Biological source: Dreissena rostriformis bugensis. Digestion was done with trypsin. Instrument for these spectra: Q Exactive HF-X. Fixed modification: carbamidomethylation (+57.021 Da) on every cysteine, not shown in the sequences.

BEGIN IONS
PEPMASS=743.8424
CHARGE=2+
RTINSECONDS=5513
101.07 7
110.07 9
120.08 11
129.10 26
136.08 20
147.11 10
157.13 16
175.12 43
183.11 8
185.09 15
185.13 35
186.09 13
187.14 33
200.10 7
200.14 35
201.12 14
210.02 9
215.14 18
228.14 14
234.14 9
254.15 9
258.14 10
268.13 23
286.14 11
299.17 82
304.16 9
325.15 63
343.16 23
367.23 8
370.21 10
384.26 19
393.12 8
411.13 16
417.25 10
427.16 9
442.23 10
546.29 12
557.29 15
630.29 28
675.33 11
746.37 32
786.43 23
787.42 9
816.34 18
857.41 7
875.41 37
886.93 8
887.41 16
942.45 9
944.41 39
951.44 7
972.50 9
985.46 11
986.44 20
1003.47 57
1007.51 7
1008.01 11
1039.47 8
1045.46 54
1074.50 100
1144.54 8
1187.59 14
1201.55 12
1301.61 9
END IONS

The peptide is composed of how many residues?
It has 14 residues.

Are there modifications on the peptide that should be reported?
Reportable modification: yes; acetylation on the N-terminus.

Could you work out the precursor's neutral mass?
Using (m/z − 1.00728) × 2, the mass is 1485.670 Da.

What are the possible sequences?
[Acetyl]-AATGVTGAADYYER
Conf.: 0.99

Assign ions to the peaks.
- 136.08: immonium Y
- 175.12: y1
- 185.09: b2
- 200.10: internal-GAA
- 258.14: a3
- 268.13: b3-18
- 286.14: b3
- 304.16: y2
- 325.15: b4-18
- 343.16: b4
- 442.23: b5
- 630.29: y4
- 816.34: y6
- 857.41: b10
- 944.41: y8
- 1045.46: y9
- 1144.54: y10
- 1201.55: y11

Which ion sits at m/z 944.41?
m/z 944.41 is due to y8, that is, the last 8 residues (GAADYYER), charge 1+.